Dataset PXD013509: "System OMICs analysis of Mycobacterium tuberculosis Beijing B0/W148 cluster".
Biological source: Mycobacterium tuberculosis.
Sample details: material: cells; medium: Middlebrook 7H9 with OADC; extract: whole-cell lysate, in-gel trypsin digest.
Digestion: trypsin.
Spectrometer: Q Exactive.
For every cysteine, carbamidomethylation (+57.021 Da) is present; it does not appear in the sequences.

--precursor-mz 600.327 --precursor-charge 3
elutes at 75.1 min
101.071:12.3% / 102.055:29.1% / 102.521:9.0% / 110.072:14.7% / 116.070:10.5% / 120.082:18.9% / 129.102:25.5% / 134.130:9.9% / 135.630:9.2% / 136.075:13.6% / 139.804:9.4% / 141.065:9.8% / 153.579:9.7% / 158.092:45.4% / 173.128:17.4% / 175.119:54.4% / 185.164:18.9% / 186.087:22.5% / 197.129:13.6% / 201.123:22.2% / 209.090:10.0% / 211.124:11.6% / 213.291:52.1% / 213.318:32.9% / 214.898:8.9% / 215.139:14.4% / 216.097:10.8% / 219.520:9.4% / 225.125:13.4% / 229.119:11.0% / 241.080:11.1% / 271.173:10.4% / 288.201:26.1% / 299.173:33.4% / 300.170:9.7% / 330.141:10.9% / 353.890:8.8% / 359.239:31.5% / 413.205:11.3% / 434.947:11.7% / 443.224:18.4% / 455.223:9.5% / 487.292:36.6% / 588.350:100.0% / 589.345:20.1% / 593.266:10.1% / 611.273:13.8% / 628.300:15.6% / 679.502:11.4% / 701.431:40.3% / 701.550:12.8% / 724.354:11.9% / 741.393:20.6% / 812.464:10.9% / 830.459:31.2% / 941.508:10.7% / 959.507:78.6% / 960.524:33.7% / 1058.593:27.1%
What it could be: {"NALNSQLVEELTQAIR": 0.99}
Modifications: none; Intensity explained: 62%; Cleavages seen: 12 of 15; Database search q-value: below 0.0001; Taxon: Mycobacterium tuberculosis; Order not shown by the fragments: N1-A2, N4-Q6
Annotated peaks:
* 101.07 = immonium Q
* 102.06 = immonium E
* 158.09 = a2
* 175.12 = y1
* 186.09 = b2
* 197.13 = int. LT-H2O
* 201.12 = int. VE-CO
* 215.14 = int. LT
* 216.10 = int. SQ
* 229.12 = int. VE
* 271.17 = a3
* 288.20 = y2
* 299.17 = b3
* 330.14 = int. NSQ
* 359.24 = y3
* 443.22 = int. LNSQ
* 487.29 = y4
* 588.35 = y5
* 611.27 = b6-NH3
* 628.30 = b6
* 701.43 = y6
* 724.35 = b7-NH3
* 741.39 = b7
* 812.46 = y7-H2O
* 830.46 = y7
* 941.51 = y8-H2O
* 959.51 = y8
* 1058.59 = y9